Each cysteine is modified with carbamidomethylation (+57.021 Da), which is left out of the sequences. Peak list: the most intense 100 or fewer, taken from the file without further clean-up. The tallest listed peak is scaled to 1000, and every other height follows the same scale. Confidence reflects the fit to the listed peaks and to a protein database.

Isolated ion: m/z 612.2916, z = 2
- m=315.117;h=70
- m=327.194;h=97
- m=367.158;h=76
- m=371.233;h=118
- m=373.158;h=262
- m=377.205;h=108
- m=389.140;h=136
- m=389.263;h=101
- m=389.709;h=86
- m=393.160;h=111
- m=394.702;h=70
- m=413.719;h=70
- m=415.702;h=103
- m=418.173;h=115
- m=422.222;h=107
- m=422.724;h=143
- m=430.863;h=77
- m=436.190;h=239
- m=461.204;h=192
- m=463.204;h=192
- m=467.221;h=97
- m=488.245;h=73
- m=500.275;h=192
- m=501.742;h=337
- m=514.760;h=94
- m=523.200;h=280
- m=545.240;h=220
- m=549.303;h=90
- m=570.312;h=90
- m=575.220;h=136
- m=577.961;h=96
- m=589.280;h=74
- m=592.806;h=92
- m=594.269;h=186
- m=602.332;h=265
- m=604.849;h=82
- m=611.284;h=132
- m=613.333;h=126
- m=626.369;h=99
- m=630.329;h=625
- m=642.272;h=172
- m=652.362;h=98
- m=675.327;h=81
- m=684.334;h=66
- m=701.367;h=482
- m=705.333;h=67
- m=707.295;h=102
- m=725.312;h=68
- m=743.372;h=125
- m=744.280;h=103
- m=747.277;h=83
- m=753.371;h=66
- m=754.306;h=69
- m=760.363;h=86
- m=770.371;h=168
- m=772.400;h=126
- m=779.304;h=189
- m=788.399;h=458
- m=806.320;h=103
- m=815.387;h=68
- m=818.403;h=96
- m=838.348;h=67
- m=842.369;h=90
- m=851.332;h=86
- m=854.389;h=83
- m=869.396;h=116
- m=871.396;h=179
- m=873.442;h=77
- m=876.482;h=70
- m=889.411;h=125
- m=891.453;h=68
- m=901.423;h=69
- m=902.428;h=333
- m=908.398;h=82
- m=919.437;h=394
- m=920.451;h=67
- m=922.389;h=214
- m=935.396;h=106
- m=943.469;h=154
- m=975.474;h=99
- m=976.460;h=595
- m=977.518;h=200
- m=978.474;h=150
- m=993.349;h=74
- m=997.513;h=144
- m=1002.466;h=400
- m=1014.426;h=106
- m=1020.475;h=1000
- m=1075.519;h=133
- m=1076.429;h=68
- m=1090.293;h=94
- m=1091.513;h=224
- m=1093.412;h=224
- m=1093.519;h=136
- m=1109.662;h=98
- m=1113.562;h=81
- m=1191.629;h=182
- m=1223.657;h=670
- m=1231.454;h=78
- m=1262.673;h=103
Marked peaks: 436.19 = y4+, 371.23 = b3+, 630.33 = b5+, 701.37 = b6+, 788.40 = b7+, 394.70 = b7++, 919.44 = b8+, 1020.48 = b9+, 1091.51 = b10+, 418.17 = y4-H2O+, 707.30 = y7-H2O+, 684.33 = b6-NH3+, 901.42 = b8-H2O+, 1002.47 = b9-H2O+, 501.74 = b9-H2O++, 602.33 = a5+
Top hit: LKEQMASMTAN, firm
Mods: none; Formula: C49H86N14O18S2; Calculated monoisotopic mass: 1222.5686 Da; Matched intensity: 31%; Residues the ladder does not order: L1-E3, Q4-M5

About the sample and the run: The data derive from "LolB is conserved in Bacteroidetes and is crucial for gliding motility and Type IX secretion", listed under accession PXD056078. This one is from Flavobacterium johnsoniae. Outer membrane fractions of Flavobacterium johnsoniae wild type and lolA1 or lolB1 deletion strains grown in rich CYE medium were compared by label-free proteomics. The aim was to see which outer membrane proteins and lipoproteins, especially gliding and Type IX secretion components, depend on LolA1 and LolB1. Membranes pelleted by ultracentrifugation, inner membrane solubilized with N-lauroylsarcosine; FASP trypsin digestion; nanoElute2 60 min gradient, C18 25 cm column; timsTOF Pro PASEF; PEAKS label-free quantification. The peptides come from proteins digested with trypsin. Note that the instrument was timsTOF Pro.